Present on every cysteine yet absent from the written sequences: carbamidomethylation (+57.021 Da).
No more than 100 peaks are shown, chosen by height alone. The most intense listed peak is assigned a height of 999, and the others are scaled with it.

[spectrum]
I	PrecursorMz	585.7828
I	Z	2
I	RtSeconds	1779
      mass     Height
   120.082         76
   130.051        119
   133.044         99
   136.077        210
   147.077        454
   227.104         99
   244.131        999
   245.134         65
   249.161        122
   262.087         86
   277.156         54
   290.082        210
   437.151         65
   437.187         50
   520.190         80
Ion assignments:
mz,ion
120.082,imm. F
130.051,y_1-NH3
133.044,imm. C(cam)
136.077,imm. Y
147.077,y_1
227.104,y_2-NH3
244.131,y_2
245.134,y_2 M+1
249.161,a_2
262.087,internal-CE-CO
277.156,b_2
290.082,internal-CE
437.151,internal-CEF
437.187,b_3
First choice: YICEFTIPQ
P(correct): 0.98
Competing matches: -
Share of listed intensity explained: 97%
Bond coverage: 4 of 8
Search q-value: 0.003
Precursor neutral mass: 1169.551 Da

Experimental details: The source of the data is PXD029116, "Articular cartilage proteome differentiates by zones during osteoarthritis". Species sampled: Homo sapiens. Proteins were proteolysed with trypsin. For these measurements the instrument was Q Exactive.